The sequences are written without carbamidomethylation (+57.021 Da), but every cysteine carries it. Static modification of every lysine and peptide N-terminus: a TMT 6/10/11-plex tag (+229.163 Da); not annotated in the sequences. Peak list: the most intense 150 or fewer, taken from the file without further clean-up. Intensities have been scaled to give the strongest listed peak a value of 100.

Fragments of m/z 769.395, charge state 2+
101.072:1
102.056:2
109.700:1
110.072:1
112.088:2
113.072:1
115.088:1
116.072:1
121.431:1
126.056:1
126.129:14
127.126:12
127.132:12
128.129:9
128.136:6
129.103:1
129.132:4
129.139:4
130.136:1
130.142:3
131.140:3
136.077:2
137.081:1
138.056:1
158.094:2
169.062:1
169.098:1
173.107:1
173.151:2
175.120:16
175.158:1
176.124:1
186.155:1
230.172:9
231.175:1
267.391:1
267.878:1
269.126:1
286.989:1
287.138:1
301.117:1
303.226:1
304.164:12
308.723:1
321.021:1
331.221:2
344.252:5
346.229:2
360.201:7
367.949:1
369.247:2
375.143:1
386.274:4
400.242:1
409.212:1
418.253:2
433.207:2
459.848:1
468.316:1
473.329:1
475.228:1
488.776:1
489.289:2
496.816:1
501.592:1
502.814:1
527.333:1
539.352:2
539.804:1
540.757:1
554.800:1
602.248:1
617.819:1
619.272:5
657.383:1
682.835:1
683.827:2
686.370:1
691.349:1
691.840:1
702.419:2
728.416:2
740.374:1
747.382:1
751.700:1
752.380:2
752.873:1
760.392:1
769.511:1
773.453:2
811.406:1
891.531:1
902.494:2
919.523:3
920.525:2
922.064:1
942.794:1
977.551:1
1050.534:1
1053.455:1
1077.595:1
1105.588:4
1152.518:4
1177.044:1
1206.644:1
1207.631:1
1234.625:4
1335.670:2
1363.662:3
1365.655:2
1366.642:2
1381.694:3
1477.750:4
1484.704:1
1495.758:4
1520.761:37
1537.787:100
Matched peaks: 102.056 immonium E, 112.088 immonium R-NH3, 126.129 reporter, 127.126 reporter, 127.132 reporter, 128.129 reporter, 128.136 reporter, 129.132 reporter, 129.139 reporter, 130.136 reporter, 130.142 reporter, 131.140 reporter, 136.077 immonium Y, 158.094 y1-NH3, 175.120 y1, 176.124 y1 iso1, 230.172 cleaved tag, 231.175 cleaved tag iso1, 287.138 y2-NH3, 304.164 y2, 386.274 b1, 433.207 y3, 468.316 b2-NH3, 488.776 b7 2+, 539.352 b3-NH3, 602.248 y5-NH3, 617.819 b9 2+, 619.272 y5, 702.419 b4-NH3, 760.392 parent-H2O 2+, 773.453 b5-NH3, 891.531 a6, 902.494 b6-NH3, 919.523 b6, 920.525 b6 iso1, 1053.455 y9, 1077.595 a8, 1105.588 b8, 1152.518 y10, 1206.644 a9, 1234.625 b9, 1363.662 b10, 1537.787 parent
Rank 1: RVAYAEGEEER (very strong)
Molecular formula: C62[13C]4H105N18[15N]O23
Share of listed intensity explained: 67%
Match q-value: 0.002
Species: Cupriavidus necator
Observed mass: 1536.775 Da
Order taken from the database: A3-E6

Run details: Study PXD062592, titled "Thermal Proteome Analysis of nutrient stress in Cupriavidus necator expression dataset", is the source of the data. The sample derives from Cupriavidus necator H16. Experimental condition: strain: H16; material: cells. Protein cleavage by trypsin. The instrument in this experiment was Q Exactive. Where isotope peaks gave a fragment's charge, it was converted to its singly charged m/z.